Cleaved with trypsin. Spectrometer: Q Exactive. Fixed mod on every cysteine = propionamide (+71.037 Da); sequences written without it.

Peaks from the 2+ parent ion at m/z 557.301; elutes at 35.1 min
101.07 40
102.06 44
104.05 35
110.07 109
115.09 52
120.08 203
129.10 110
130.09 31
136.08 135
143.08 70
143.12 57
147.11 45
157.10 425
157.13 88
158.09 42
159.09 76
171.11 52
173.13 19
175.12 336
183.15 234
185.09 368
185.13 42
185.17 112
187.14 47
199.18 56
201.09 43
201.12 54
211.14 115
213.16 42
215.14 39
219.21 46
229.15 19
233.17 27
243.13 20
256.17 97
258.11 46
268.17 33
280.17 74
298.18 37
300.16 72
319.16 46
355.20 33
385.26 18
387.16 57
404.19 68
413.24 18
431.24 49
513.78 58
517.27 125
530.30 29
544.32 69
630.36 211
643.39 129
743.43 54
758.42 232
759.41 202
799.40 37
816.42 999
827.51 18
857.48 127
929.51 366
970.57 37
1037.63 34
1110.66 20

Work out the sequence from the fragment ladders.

Precursor record: m/z 557.301 | charge 2+ | neutral mass 1112.587 Da.

Starting from water plus a proton (19.018), the y series reads from the C-terminus:
y1 175.12: +156.10 = R
y3 404.19: +229.07 = a gap consistent with D + N
y4 517.27: +113.08 = L/I
y5 630.36: +113.09 = L/I
y6 759.41: +129.05 = E
y7 816.42: +57.01 = G
y8 929.51: +113.09 = L/I
Mass difference, last y ion to MH+: 184.08 = a gap consistent with P + S

b series (read from the N-terminus; start 1.007, a proton):
b2 185.09: +184.08 = a gap consistent with P + S
b3 298.18: +113.09 = L/I
b4 355.20: +57.02 = G

Sequence with mass gaps: [gap 184.08]LGELL[gap 229.07]R. I and L are not distinguished.

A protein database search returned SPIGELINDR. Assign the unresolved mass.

184.08 = SP (calculated 184.085)
229.07 = ND (calculated 229.070)
Calculated mass 1112.583 Da; observed 1112.587 Da.

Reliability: near certain
Fragment annotation: 102.06 = immonium E, 143.12 = internal IG-CO, 157.10 = a2, 158.09 = y1-NH3, 171.11 = internal IG, 175.12 = y1, 183.15 = internal PI-CO, 185.09 = b2, 211.14 = internal PI, 215.14 = internal EL-CO, 243.13 = internal EL, 268.17 = internal PIG, 280.17 = b3-H2O, 298.18 = b3, 300.16 = internal IGE, 355.20 = b4, 387.16 = y3-NH3, 404.19 = y3, 413.24 = internal IGEL, 513.78 = y9 2+, 517.27 = y4, 630.36 = y5, 759.41 = y6, 799.40 = y7-NH3, 816.42 = y7, 929.51 = y8
Probable second peptide in the scan: AALVDVLQQR (2+, m/z 556.83): 143.08 = b2, 256.17 = b3, 431.24 = y3, 544.32 = y4, 643.39 = y5, 758.42 = y6, 857.48 = y7, 970.57 = y8